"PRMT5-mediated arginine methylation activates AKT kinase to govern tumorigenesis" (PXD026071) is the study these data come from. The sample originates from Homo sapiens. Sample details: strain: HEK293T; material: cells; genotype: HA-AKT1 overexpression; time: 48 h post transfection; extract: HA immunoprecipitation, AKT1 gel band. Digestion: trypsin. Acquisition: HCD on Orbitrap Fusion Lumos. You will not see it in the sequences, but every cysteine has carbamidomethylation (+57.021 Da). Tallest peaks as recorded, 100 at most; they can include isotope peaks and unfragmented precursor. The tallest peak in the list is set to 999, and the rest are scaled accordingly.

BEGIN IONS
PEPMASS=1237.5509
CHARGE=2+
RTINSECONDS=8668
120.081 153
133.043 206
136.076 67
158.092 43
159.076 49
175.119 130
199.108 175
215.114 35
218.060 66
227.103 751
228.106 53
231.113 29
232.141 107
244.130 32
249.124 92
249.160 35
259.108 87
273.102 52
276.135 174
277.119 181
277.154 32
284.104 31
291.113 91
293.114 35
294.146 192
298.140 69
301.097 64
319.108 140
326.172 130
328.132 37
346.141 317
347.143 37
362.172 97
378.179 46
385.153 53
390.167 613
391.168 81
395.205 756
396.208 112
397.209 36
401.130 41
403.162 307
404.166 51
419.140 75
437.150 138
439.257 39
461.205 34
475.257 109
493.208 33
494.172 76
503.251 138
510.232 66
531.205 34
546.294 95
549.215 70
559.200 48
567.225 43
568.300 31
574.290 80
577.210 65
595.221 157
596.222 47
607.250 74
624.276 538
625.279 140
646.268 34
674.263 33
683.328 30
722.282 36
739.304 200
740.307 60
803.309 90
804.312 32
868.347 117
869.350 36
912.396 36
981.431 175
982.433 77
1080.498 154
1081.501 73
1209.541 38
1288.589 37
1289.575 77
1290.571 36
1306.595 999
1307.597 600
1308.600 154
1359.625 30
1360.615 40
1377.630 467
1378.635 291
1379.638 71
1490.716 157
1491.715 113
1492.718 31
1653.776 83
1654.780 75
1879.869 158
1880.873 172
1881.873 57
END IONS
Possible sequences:
1) [+27.9949]-TFCGTPEYLAPEVLEDNDYGR	0.85
Formula: C108H156N26O39S; Calculated monoisotopic mass: 2473.0744 Da; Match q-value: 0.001
Fragment ions: imm. F (120.081), imm. C(cam) (133.043), imm. Y (136.076), y1-NH3 (158.092), int GT (159.076), y1 (175.119), int TP (199.108), y2-NH3 (215.114), int CG (218.060), int PE (227.103), int PE isotope (228.106), y2 (232.141), a2 (249.124), int YL-CO (249.160), b2-H2O (259.108), b2 (277.119), int YL (277.154), int EY (293.114), int APE (298.140), int CGT-H2O (301.097), int CGT (319.108), int PEV (326.172), y3-NH3 (378.179), int PEY (390.167), int PEY isotope (391.168), y3 (395.205), y3 isotope (396.208), int APEV (397.209), b3-H2O (419.140), b3 (437.150), int PEVL (439.257), y4-NH3 (493.208), b4 (494.172), int PEYL (503.251), y4 (510.232), a5 (567.225), int PEVLE (568.300), int PEYLA (574.290), b5-H2O (577.210), b5 (595.221), b5 isotope (596.222), y5-NH3 (607.250), y5 (624.276), y5 isotope (625.279), b6-H2O (674.263), int PEVLED (683.328), y6-NH3 (722.282), y6 (739.304), y6 isotope (740.307), b7-H2O (803.309), b7-H2O isotope (804.312), y7 (868.347), y7 isotope (869.350), y8 (981.431), y8 isotope (982.433), y9 (1080.498), y9 isotope (1081.501), y10 (1209.541), y11-H2O (1288.589), y11-NH3 (1289.575), y11-NH3 isotope (1290.571), y11 (1306.595), y11 isotope (1307.597), y11 2nd isotope (1308.600), y12-H2O (1359.625), y12-NH3 (1360.615), y12 (1377.630), y12 isotope (1378.635), y12 2nd isotope (1379.638), y13 (1490.716), y13 isotope (1491.715), y13 2nd isotope (1492.718), y14 (1653.776), y14 isotope (1654.780), y16 (1879.869), y16 isotope (1880.873), y16 2nd isotope (1881.873)